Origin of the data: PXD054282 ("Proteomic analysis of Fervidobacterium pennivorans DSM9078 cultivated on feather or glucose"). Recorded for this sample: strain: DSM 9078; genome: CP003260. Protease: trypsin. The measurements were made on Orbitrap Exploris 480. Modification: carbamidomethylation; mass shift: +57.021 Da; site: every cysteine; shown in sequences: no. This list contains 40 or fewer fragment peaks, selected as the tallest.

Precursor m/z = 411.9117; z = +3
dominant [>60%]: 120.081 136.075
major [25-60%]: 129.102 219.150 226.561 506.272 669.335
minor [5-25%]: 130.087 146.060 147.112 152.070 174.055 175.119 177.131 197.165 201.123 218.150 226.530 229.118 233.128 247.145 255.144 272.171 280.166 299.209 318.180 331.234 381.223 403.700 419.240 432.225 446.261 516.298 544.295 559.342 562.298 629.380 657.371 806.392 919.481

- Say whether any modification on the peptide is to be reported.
  None.

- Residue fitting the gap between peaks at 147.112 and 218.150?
  The step is 71.038; alanine (A) has residue mass 71.037 and matches it.

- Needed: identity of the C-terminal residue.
  Lysine (K).

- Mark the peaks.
  y1 147.11, y2 218.15, y3 331.23, y4 446.26, y5 559.34, b4 562.30, y1-H2O 129.10, y1-NH3 130.09, y2-NH3 201.12, b3-H2O 381.22, b5-H2O 657.37, Y immonium 136.08

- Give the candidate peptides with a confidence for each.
  1. EIRYLLDIAK, near certain